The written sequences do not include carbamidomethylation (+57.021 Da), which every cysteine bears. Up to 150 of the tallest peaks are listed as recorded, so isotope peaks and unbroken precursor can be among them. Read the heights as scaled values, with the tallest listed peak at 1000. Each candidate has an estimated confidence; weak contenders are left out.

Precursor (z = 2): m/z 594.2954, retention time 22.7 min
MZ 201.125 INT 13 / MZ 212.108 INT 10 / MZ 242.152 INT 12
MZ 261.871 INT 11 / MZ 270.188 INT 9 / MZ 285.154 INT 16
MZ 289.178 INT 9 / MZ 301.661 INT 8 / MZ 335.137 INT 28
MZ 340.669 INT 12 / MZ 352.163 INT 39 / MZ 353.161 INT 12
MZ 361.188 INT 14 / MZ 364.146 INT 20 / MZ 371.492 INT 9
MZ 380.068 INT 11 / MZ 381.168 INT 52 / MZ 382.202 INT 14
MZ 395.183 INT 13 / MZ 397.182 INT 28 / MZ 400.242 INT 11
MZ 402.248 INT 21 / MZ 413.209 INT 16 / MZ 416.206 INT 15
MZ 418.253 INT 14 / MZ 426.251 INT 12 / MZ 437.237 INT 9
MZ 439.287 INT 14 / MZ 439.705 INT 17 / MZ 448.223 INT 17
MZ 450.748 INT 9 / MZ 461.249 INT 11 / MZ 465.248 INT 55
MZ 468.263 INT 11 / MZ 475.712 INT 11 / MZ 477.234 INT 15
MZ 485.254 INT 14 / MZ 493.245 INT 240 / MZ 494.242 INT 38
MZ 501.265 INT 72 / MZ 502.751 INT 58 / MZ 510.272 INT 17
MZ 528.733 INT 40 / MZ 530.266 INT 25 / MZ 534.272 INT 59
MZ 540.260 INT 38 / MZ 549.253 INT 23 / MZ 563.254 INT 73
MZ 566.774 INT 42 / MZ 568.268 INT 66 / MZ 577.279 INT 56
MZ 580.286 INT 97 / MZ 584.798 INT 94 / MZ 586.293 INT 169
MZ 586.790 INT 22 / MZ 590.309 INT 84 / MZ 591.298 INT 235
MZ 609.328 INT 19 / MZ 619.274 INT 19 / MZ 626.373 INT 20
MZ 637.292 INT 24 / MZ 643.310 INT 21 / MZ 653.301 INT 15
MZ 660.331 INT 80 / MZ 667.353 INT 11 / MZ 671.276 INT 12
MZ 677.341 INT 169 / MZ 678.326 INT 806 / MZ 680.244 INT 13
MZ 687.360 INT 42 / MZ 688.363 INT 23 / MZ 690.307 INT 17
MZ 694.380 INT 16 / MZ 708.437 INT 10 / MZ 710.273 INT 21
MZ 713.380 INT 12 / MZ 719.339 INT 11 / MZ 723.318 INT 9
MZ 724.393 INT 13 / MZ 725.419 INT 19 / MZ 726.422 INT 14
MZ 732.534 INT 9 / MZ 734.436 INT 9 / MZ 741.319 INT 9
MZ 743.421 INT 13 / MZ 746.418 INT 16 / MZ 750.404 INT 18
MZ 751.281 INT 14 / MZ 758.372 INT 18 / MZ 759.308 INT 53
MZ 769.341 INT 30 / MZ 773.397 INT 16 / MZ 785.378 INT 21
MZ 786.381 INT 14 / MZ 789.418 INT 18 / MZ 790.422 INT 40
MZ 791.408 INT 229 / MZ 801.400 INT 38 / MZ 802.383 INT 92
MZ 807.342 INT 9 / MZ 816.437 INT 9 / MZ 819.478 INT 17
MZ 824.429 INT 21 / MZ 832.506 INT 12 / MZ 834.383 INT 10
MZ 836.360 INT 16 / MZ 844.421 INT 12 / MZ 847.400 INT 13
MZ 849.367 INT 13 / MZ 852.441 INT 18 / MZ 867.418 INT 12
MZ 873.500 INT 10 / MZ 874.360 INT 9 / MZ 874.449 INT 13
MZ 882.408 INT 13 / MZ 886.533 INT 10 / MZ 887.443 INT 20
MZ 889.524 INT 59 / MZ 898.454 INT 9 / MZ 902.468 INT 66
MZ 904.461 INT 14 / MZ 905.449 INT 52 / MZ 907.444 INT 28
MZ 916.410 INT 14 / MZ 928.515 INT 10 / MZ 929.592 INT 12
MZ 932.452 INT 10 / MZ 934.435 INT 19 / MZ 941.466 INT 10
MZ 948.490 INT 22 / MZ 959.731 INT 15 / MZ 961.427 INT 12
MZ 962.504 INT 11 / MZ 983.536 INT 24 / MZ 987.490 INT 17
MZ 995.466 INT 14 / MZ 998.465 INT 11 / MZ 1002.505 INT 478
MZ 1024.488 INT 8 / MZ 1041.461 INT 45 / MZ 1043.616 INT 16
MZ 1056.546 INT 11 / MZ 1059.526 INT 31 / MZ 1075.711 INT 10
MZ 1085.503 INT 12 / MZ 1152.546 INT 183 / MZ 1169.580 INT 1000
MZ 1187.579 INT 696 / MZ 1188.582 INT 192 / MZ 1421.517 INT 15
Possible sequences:
- QGPNLSGMIN[Deamidated]R (0.45)
- something unlisted (0.55)
Observed mass: 1186.576 Da
Fragment ions:
- 678.326: y6
- 1187.579: p
- 1002.505: y9
- 493.245: b5-NH3
- 591.298: y5
- 791.408: y7
- 1188.582: p 13C
- 534.272: y4
- 905.449: y8
- 1059.526: y10
- 397.182: b4
- 530.266: y10^2
- 637.292: b7-NH3
- 887.443: y8-H2O
- 510.272: b5
- 773.397: y7-H2O
- 995.466: b10-H2O
- 898.454: b9

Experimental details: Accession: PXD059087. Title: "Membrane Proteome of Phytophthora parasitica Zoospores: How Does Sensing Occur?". The sample comes from Phytophthora nicotianae. Conditions of this sample: material: zoospore flagella membrane fraction; time: zoospore stage; medium: V8 liquid medium, then 2% water agar for 7 days, zoospores released in water; extract: membrane-enriched (Mem-PER), SDS-PAGE gel band in-gel tryptic digest. The protease here was trypsin. Spectra from timsTOF Pro.